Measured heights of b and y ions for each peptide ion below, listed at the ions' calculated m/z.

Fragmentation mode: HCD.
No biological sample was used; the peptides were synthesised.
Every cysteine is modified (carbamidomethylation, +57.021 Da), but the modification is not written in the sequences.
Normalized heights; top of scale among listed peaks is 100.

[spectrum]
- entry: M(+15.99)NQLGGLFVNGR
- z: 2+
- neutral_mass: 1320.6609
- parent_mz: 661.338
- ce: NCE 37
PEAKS
175.12: 10 y1+, 232.14: 7 y2+, 262.09: 32 b2+, 346.18: 17 y3+, 390.14: 33 b3+,
445.25: 13 y4+, 592.32: 22 y5+, 705.40: 7 y6+, 762.43: 20 y7+, 819.45: 100 y8+,
932.53: 62 y9+, 1060.59: 16 y10+, 1174.63: 3 y11+

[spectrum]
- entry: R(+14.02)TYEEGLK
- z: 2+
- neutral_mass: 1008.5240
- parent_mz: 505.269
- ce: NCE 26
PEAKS
147.11: 74 y1+, 260.20: 11 y2+, 272.17: 1 b2+, 317.22: 45 y3+, 347.16: 7 b5++,
375.67: 7 b6++, 435.24: 3 b3+, 446.26: 29 y4+, 564.28: 39 b4+, 693.32: 44 b5+,
750.34: 76 b6+, 839.41: 6 y7+, 863.43: 100 b7+

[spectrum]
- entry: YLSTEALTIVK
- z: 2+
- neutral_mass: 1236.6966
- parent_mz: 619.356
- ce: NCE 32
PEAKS
147.11: 9 y1+, 246.18: 10 y2+, 277.15: 39 b2+, 359.27: 8 y3+, 364.19: 7 b3+,
437.77: 2 y8++, 460.31: 14 y4+, 573.40: 9 y5+, 644.43: 21 y6+, 773.48: 27 y7+,
874.52: 22 y8+, 961.56: 100 y9+, 1074.64: 11 y10+

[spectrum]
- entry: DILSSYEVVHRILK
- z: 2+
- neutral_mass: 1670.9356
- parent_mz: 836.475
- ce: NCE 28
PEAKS
147.11: 17 y1+, 229.12: 84 b2+, 260.20: 14 y2+, 342.20: 39 b3+, 373.28: 14 y3+,
429.23: 11 b4+, 529.38: 33 y4+, 578.85: 7 y9++, 622.36: 10 y10++, 650.34: 42 b11++,
665.88: 51 y11++, 679.33: 8 b6+, 706.88: 57 b12++, 722.42: 81 y12++, 763.42: 100 b13++,
765.51: 39 y6+, 778.96: 35 y13++, 808.37: 27 b7+, 864.58: 32 y7+, 907.44: 15 b8+,
993.62: 42 y8+, 1006.51: 7 b9+, 1143.57: 10 b10+, 1156.68: 30 y9+, 1243.72: 29 y10+,
1299.67: 10 b11+, 1330.75: 51 y11+, 1412.75: 11 b12+, 1443.83: 14 y12+

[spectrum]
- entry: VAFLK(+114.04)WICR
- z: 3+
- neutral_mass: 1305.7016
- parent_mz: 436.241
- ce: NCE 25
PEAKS
171.11: 44 b2+, 175.12: 13 y1+, 317.66: 6 y4++, 318.18: 13 b3+, 335.15: 52 y2+,
337.21: 4 b5++, 438.73: 38 y5++, 448.23: 59 y3+, 495.27: 45 y6++, 568.81: 68 y7++,
604.32: 42 y8++, 634.31: 100 y4+, 673.40: 6 b5+, 859.48: 5 b6+, 876.45: 46 y5+,
989.53: 13 y6+

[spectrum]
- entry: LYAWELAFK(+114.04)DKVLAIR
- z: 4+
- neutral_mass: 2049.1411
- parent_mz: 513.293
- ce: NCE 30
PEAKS
175.12: 9 y1+, 236.67: 2 y4++, 277.15: 18 b2+, 288.20: 4 y2+, 348.19: 10 b3+,
350.25: 2 y6++, 359.24: 16 y3+, 401.91: 3 y9+++, 407.76: 3 y7++, 425.59: 3 y10+++,
463.29: 1 y11+++, 472.32: 22 y4+, 528.83: 30 y8++, 534.27: 4 b4+, 568.33: 5 y13+++,
571.39: 10 y5+, 592.01: 2 y14+++, 602.36: 86 y9++, 637.88: 100 y10++, 646.36: 1 y15+++,
663.31: 15 b5+, 694.42: 50 y11++, 699.49: 5 y6+, 758.95: 41 y12++, 776.40: 4 b6+,
814.51: 10 y7+, 851.99: 12 y13++, 887.50: 4 y14++, 1056.65: 2 y8+, 1203.72: 1 y9+